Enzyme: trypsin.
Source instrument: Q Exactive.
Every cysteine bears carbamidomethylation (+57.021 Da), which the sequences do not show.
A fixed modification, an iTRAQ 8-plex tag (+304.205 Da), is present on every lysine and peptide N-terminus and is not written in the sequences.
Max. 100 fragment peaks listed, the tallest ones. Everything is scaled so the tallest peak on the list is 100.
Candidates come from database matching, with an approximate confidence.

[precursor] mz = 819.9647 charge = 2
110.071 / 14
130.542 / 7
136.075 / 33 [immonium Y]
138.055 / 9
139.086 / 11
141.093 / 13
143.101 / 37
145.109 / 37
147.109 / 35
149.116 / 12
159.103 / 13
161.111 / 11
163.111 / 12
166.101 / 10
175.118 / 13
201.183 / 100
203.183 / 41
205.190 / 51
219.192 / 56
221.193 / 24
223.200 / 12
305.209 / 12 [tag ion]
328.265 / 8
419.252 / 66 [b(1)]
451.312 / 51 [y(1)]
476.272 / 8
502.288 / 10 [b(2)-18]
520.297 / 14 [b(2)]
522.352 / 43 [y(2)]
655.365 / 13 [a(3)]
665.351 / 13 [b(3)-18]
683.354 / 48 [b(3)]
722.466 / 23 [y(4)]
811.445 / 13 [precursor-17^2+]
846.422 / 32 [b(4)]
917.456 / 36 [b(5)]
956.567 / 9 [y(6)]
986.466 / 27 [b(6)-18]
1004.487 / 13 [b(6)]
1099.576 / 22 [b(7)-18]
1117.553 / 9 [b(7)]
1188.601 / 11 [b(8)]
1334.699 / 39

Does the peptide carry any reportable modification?
Nope.

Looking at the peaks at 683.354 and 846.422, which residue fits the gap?
The observed gap, 163.068, agrees with the residue mass of tyrosine (Y), 163.063.

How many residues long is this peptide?
It has 9 residues.

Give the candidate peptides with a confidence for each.
1. NTYYASIAK (prob. 0.99)

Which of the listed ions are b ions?
b1, b2, b3, b4, b5, b6, b7 and b8.

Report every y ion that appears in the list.
y1, y2, y4 and y6.